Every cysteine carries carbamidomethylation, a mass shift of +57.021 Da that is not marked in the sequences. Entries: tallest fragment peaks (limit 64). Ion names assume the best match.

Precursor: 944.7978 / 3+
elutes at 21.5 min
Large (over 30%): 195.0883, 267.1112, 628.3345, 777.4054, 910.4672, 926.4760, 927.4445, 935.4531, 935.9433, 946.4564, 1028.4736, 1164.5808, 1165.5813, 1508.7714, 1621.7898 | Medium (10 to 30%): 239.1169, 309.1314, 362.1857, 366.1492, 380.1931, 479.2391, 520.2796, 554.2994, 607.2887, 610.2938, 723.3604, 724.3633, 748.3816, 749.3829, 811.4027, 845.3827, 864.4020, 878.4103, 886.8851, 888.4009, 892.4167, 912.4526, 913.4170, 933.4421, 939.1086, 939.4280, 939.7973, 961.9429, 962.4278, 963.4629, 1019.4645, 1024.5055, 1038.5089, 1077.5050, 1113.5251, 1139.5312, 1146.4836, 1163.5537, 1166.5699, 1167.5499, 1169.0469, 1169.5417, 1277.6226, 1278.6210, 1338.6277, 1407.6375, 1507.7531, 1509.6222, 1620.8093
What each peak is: no assignments
Best hit: not identified
Precursor neutral mass: 2831.372 Da

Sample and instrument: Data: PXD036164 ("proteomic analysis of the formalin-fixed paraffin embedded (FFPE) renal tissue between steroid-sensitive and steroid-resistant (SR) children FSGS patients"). Material from Homo sapiens was analysed. Recorded for this sample: material: kidney biopsy, formalin-fixed paraffin-embedded; clinical group: focal segmental glomerulosclerosis (children). Enzyme: trypsin. Instrument used: Q Exactive HF. Fragmentation used: HCD.